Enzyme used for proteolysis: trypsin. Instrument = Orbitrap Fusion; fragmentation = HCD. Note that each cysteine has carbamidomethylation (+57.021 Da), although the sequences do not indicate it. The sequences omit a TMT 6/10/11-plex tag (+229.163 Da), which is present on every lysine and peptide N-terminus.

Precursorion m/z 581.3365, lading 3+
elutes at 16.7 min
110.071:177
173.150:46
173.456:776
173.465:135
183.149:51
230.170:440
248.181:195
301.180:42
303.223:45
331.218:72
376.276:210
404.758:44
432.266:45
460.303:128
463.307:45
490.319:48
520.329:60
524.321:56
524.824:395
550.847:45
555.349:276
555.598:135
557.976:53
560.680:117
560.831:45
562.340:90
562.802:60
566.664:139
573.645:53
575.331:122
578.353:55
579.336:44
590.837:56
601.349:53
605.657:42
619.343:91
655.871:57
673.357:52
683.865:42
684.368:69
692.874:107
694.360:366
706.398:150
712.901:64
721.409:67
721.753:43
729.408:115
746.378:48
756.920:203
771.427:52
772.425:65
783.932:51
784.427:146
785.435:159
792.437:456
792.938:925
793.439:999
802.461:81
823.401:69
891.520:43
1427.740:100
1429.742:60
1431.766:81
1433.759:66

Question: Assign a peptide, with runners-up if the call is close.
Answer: TTFN(+0.98)EKGEK (near certain, 99%)

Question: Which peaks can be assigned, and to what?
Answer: whole tag = 230.170, a1 = 303.223, b1 = 331.218, y1 = 376.276, b2 = 432.266, y4^2 = 460.303, y5^2 = 524.824, y3 = 562.340, precursor-H2O^3 = 575.331, b3 = 579.336, b6^2 = 590.837, b7^2 = 619.343, y7^2 = 655.871, b8^2 = 683.865, b8^2 iso1 = 684.368, b4 = 694.360, y8^2 = 706.398, b5 = 823.401

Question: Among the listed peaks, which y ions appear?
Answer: y1, y3, y4, y5, y7 and y8.

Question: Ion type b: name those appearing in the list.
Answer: b1, b2, b3, b4, b5, b6, b7 and b8.

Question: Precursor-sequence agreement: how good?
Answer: The expected m/z is 581.3362, making the error +0.6 ppm.

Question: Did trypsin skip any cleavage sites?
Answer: Cleavage was missed after K6, for a total of 1.